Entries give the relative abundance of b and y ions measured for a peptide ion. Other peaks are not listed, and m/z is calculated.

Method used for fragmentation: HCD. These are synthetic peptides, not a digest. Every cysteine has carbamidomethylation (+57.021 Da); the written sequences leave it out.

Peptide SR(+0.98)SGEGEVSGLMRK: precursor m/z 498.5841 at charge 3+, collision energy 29
147.113: 10 y1
245.124: 30 b2
302.684: 10 y5(2+)
303.214: 10 y2
332.156: 10 b3
346.200: 40 y6(2+)
395.734: 30 y7(2+)
434.254: 30 y3
488.766: 90 y9(2+)
547.338: 10 y4
553.287: 60 y10(2+)
581.798: 160 y11(2+)
604.360: 80 y5
625.314: 999 y12(2+)
691.392: 180 y6
704.285: 20 b7
790.460: 80 y7
919.503: 10 y8
976.524: 40 y9

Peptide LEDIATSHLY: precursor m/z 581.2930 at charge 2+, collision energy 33
182.081: 110 y1
243.134: 729 b2
295.165: 60 y2
358.161: 999 b3
432.224: 310 y3
471.245: 30 b4
519.256: 240 y4
542.282: 10 b5
620.304: 310 y5
691.341: 659 y6
804.425: 210 y7
867.421: 140 b8
919.452: 739 y8
980.505: 20 b9
1048.495: 220 y9

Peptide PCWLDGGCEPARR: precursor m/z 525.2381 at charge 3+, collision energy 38
175.119: 270 y1
250.159: 120 y4(2+)
258.091: 310 b2
423.206: 40 y7(2+)
444.170: 40 b3
451.717: 999 y8(2+)
499.310: 130 y4
509.230: 230 y9(2+)
557.254: 30 b4
565.772: 290 y10(2+)
658.812: 380 y11(2+)
672.281: 10 b5
738.827: 320 y12(2+)
902.426: 50 y8
1017.453: 30 y9

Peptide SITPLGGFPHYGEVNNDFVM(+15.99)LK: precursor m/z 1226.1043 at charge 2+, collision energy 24
302.171: 97 b3
407.232: 258 y3
506.301: 129 y4
626.351: 97 b7
653.369: 322 y5
773.419: 387 b8
839.898: 161 y14(2+)
913.433: 97 y15(2+)
970.454: 161 y17(2+)
996.482: 129 y8
1007.531: 129 b10
1075.522: 999 y19(2+)
1096.510: 97 b20(2+)
1126.046: 387 y20(2+)
1153.052: 129 b21(2+)
1170.594: 290 b11
1227.616: 97 b12
1281.614: 226 y11
1356.658: 64 b13
1444.678: 129 y12
1455.727: 97 b14
1678.789: 612 y14
1798.839: 129 b17
1939.901: 64 y17

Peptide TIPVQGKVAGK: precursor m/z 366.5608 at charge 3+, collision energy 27
147.113: 30 y1
204.134: 60 y2
215.139: 180 b2
275.171: 80 y3
344.211: 40 y7(2+)
374.240: 60 y4
393.745: 120 y8(2+)
442.272: 999 y9(2+)
502.335: 20 y5
559.356: 200 y6
687.415: 380 y7
786.483: 140 y8

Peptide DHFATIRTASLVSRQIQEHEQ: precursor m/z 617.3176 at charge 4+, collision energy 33
147.076: 959 y1
207.093: 13 y3(2+)
253.093: 999 b2
276.119: 53 y2
400.162: 158 b3
413.178: 53 y3
421.219: 13 b7(2+)
471.199: 26 b4
471.743: 26 b8(2+)
507.262: 26 b9(2+)
519.283: 13 b14(3+)
542.221: 26 y4
550.778: 13 b10(2+)
561.969: 13 b15(3+)
599.664: 13 b16(3+)
607.320: 26 b11(2+)
632.341: 39 y16(3+)
642.350: 79 b17(3+)
666.024: 53 y17(3+)
685.364: 145 b18(3+)
689.703: 158 y18(3+)
727.373: 39 y12(2+)
731.050: 39 b19(3+)
738.726: 473 y19(3+)
774.065: 26 b20(3+)
813.416: 26 y14(2+)
963.021: 26 b17(2+)
1027.542: 92 b18(2+)

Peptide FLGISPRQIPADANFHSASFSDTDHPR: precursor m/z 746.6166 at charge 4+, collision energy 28
175.119: 421 y1
261.160: 894 b2
272.172: 368 y2
313.156: 105 y5(2+)
318.181: 368 b3
409.231: 579 y3
431.265: 53 b4
450.259: 105 b8(2+)
524.258: 105 y4
615.350: 53 b6
625.305: 210 y5
657.958: 158 y18(3+)
678.800: 210 y12(2+)
719.701: 53 b20(3+)
790.372: 53 y21(3+)
822.723: 105 y22(3+)
827.364: 210 y7
851.734: 263 y23(3+)
889.428: 158 y24(3+)
899.510: 105 b8
908.436: 999 y25(3+)
937.906: 105 y17(2+)
946.130: 105 y26(3+)
974.433: 210 y8
986.433: 315 y18(2+)
1012.594: 158 b9
1061.465: 158 y9
1132.502: 158 y10
1219.534: 210 y11
1356.593: 105 y12

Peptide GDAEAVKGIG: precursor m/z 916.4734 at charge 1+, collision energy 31
244.093: 140 b3
373.135: 180 b4
374.240: 949 y4
444.173: 999 b5
473.308: 270 y5
543.241: 629 b6
544.345: 190 y6
728.357: 609 b8
841.441: 400 b9